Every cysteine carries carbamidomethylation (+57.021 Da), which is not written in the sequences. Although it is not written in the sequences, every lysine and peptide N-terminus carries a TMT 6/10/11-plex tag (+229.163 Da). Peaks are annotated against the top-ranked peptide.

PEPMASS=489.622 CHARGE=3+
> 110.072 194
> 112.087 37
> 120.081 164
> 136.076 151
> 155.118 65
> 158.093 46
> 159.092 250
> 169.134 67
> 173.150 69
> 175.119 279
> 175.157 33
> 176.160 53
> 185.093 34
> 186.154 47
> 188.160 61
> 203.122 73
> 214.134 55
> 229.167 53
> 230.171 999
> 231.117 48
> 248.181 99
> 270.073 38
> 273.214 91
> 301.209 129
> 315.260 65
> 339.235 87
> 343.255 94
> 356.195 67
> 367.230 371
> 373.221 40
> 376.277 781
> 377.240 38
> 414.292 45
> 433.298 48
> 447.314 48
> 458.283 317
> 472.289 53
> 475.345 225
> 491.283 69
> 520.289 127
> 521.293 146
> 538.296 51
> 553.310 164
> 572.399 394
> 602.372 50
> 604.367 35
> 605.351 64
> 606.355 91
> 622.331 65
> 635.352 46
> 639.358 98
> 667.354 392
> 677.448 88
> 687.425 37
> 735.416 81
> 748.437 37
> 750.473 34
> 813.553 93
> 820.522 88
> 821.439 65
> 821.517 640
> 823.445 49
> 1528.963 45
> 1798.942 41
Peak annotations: y1 (376.277) | y2 (475.345) | y3 (572.399) | y4 (687.425) | b1 (367.230) | b2 (553.310) | b3 (667.354) | a1 (339.235) | a3 (639.358) | imm H (110.072) | imm W (159.092) | cleaved tag (230.171)
Proposed peptide: HWNIDPVK [near certain, 99%]
Modified residues: only the fixed ones
Monoisotopic mass: 1465.8447 Da
Cleavages seen: 7 of 7
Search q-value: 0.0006

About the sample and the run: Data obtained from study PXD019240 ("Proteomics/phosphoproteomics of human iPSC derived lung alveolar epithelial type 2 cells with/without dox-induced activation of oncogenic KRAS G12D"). Species: Homo sapiens. Sample details: strain: iPSC line with NKX2-1 GFP and SFTPC tdTomato reporters; material: iPSC-derived alveolar epithelial type 2 cells; genotype: doxycycline-inducible KRAS G12D in AAVS1; extract: whole proteome; tmt mix: doxycycline vs vehicle. Cleaved with trypsin. These spectra were measured on Q Exactive HF-X. Processing: isotope clusters collapsed and converted to charge 1; other peaks left as measured.